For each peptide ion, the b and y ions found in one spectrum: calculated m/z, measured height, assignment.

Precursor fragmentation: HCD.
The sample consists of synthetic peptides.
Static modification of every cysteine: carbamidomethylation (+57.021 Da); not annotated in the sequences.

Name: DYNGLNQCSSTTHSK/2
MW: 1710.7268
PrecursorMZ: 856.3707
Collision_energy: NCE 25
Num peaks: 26
147.113 43 y1
234.145 250 y2
279.098 206 b2
371.204 250 y3
393.140 54 b3
450.162 250 b4
472.251 65 y4
518.230 130 y9^2
563.246 163 b5
573.299 141 y5
575.251 119 y10^2
631.793 130 y11^2
660.304 858 y12^2
677.289 65 b6
717.326 619 y13^2
747.363 293 y7
798.857 358 y14^2
805.348 65 b7
907.394 532 y8
965.378 43 b8
1035.452 402 y9
1149.495 999 y10
1262.579 163 y11
1319.601 250 y12
1433.644 43 y13
1478.596 65 b13

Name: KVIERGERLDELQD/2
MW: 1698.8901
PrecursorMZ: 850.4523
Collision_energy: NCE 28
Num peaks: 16
228.171 20 b2
262.103 60 y2
470.297 30 b4
484.785 40 b8^2
541.327 60 b9^2
598.841 999 b10^2
615.807 150 y10^2
626.398 50 b5
663.362 260 b11^2
719.904 120 b12^2
736.871 40 y12^2
783.934 709 b13^2
786.405 50 y13^2
812.462 110 b7
888.442 110 y7
1074.506 50 y9

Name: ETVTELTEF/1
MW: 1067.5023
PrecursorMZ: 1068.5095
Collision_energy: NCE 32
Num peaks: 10
166.086 30 y1
231.098 999 b2
295.129 40 y2
330.166 260 b3
396.177 110 y3
431.214 250 b4
509.261 30 y4
560.256 170 b5
673.340 50 b6
774.388 30 b7

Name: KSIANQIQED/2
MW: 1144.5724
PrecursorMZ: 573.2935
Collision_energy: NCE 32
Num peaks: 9
134.045 540 y1
263.087 230 y2
321.682 108 b6^2
329.218 162 b3
400.255 189 b4
514.298 108 b5
642.357 999 b6
755.441 770 b7
883.500 419 b8

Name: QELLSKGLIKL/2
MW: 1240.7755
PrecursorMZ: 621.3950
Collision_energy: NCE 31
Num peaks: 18
132.102 250 y1
258.108 639 b2
260.197 999 y2
371.193 470 b3
373.281 180 y3
436.302 120 y8^2
484.277 60 b4
492.844 110 y9^2
543.386 240 y5
555.848 230 b10^2
571.309 60 b5
671.481 110 y6
758.513 759 y7
869.509 190 b8
871.598 539 y8
982.593 180 b9
984.682 480 y9
1113.724 80 y10

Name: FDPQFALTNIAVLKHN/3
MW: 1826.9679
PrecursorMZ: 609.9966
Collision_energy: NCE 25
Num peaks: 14
263.103 290 b2
270.120 64 y2
341.206 32 y6^2
398.215 32 y3
505.293 32 y9^2
511.299 97 y4
561.835 64 y10^2
597.354 161 y11^2
610.367 193 y5
670.888 419 y12^2
681.404 161 y6
734.917 97 y13^2
783.444 999 y14^2
840.957 97 y15^2